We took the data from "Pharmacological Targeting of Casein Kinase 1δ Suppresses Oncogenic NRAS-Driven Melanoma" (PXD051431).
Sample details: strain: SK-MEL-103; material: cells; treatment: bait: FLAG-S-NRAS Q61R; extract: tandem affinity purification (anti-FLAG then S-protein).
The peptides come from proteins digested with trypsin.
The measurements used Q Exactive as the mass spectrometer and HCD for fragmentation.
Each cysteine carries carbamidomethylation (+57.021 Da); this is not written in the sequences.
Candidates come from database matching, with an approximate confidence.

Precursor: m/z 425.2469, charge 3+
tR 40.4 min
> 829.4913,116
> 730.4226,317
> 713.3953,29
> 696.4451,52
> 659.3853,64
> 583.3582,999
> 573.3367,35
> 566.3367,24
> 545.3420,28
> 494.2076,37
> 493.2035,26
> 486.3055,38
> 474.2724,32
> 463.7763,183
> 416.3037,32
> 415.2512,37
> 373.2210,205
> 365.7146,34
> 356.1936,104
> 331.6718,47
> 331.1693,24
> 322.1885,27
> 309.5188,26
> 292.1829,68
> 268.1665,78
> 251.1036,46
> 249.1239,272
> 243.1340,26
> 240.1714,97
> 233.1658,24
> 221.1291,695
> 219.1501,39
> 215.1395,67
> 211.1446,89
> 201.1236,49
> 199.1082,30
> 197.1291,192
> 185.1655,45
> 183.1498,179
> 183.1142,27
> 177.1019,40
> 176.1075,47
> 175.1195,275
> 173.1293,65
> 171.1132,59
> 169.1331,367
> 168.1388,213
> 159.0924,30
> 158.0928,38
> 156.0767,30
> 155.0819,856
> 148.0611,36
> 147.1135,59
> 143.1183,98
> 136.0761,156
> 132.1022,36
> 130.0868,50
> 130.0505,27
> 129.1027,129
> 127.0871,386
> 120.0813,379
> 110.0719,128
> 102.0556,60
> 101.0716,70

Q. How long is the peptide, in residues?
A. Length: 11 residues.

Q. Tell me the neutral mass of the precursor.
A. Evaluating 3 × (m/z − 1.00728) gives 1272.719 Da.

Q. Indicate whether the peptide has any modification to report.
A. No modification to report.

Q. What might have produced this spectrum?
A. TFVPVANELKR
Assignment confidence: 0.90

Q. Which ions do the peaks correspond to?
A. 175.1195 y(1), 416.3037 y(3), 545.3420 y(4), 659.3853 y(5), 730.4226 y(6), 365.7146 y(6)++, 829.4913 y(7), 415.2512 y(7)++, 463.7763 y(8)++, 309.5188 y(8)+++, 249.1239 b(2), 158.0928 y(1)-NH3, 713.3953 y(6)-NH3, 221.1291 a(2), 268.1665 int(PVA), 102.0556 immonium E, 120.0813 immonium F